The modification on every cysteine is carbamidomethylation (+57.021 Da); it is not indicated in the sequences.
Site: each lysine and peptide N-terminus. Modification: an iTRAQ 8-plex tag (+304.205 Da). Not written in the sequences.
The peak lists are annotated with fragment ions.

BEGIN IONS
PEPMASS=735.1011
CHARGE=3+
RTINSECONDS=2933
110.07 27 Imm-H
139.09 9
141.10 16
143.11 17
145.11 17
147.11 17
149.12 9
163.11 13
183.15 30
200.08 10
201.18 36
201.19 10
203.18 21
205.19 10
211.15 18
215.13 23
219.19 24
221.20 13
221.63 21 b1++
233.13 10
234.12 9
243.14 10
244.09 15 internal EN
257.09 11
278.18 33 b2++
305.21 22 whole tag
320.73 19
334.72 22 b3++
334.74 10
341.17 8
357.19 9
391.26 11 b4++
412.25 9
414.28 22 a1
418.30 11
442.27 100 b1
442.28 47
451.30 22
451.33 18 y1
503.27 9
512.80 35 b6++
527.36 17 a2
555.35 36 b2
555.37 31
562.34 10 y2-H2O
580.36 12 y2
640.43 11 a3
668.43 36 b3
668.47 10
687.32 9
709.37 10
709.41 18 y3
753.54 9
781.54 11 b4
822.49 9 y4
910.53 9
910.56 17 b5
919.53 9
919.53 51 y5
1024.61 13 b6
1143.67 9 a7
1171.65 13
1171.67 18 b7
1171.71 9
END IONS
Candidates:
  HLIIENFIPLEEK [secure]
Calculated mass: 2202.2874 Da; Error: -2.7 ppm; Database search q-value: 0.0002; Taxon: Rattus norvegicus

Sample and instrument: The sample originates from Rattus norvegicus. Experimental condition: strain: Sprague-Dawley; material: whole brain tissue; time: 24 h after surgery; mixed groups: cecal ligation and puncture sepsis and sham surgery. The protease used was trypsin. Which instrument? TripleTOF 5600.